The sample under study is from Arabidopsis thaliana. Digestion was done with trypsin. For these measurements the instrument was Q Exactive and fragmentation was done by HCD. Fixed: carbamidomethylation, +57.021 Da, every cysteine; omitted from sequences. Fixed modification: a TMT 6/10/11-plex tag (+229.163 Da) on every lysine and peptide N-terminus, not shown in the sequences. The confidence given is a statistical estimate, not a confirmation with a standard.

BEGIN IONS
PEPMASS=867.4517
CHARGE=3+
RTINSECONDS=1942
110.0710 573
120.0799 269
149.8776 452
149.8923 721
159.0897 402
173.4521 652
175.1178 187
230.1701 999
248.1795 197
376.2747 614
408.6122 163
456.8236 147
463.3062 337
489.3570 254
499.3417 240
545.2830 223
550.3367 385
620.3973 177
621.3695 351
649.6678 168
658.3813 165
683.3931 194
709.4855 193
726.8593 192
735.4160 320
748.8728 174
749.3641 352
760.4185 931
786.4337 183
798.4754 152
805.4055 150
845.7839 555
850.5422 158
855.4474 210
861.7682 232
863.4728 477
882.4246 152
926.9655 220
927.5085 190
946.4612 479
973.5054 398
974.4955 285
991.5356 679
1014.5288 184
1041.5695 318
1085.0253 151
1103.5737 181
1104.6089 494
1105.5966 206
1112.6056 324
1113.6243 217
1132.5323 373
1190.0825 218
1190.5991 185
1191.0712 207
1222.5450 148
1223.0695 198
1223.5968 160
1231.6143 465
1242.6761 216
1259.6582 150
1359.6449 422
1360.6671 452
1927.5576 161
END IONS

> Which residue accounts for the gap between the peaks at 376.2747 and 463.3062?
The gap equals 87.0315 and corresponds to serine (S), which has a residue mass of 87.0320.

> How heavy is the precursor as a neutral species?
2599.333 Da [(m/z − 1.00728) × 3].

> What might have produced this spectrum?
WELGACWVQHLQNQASSK (confident, 99%)

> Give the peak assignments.
376.2747,y1
463.3062,y2
550.3367,y3
621.3695,y4
863.4728,y6
991.5356,y7
1104.6089,y8
545.2830,b2
658.3813,b3
786.4337,b5
946.4612,b6
1132.5323,b7
1231.6143,b8
1359.6449,b9
748.8728,b10^2
805.4055,b11^2
973.5054,y7-H2O
974.4955,y7-NH3
861.7682,precursor-NH3^3
110.0710,imm(H)
159.0897,imm(W)
230.1701,intact tag

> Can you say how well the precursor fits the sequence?
Using the theoretical m/z of 867.4530, one obtains an error of -1.5 ppm.